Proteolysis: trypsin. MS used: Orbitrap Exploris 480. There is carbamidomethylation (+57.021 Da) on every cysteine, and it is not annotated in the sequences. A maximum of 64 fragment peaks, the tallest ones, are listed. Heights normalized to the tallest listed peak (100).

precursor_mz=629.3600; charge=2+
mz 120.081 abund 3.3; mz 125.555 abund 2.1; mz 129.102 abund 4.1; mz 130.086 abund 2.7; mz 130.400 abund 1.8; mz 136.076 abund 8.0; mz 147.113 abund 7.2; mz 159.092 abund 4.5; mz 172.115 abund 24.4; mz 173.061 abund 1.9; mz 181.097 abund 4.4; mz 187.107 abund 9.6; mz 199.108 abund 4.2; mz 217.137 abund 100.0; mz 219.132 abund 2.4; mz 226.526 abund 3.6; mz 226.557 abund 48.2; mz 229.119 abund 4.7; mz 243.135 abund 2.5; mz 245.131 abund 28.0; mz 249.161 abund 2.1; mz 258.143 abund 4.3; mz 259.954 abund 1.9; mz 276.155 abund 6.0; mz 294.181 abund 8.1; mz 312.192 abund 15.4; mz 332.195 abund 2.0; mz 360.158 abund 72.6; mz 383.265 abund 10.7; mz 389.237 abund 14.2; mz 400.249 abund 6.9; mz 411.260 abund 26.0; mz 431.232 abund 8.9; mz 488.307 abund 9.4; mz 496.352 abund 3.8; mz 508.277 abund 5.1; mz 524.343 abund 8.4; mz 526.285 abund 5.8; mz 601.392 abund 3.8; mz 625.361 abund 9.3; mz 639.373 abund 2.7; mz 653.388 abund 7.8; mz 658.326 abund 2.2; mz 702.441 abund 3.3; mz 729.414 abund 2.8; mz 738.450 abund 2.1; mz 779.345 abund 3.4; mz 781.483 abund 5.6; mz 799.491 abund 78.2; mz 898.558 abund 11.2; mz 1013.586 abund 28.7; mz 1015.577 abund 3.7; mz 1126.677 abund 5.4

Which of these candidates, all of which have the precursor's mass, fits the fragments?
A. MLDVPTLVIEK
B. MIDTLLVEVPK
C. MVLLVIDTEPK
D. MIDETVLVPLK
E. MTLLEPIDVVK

The peptide is MLDVPTLVIEK (A). b and y ions matched: 13 for A, 6 for B, 2 for C, 6 for D and 2 for E.

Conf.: confident
Interpreted peaks:
| m/z | ion |
|---|---|
| 147.113 | y1 +K |
| 276.155 | y2 +E |
| 389.237 | y3 +I |
| 488.307 | y4 +V |
| 601.392 | y5 +L |
| 702.441 | y6 +T |
| 799.491 | y7 +P |
| 400.249 | y7 2+ |
| 898.558 | y8 +V |
| 1013.586 | y9 +D |
| 1126.677 | y10 +L |
| 245.131 | b2 +ML |
| 360.158 | b3 +D |
| 129.102 | y1-H2O |
| 130.086 | y1-NH3 |
| 258.143 | y2-H2O |
| 781.483 | y7-H2O |
| 217.137 | a2 |
| 181.097 | internal-PT-H2O |
| 199.108 | internal-PT |
| 229.119 | internal-LD |
| 243.135 | internal-IE |
| 294.181 | internal-PTL-H2O |
| 312.192 | internal-PTL |
| 411.260 | internal-VPTL |
| 524.343 | internal-PTLVI |
| 653.388 | internal-PTLVIE |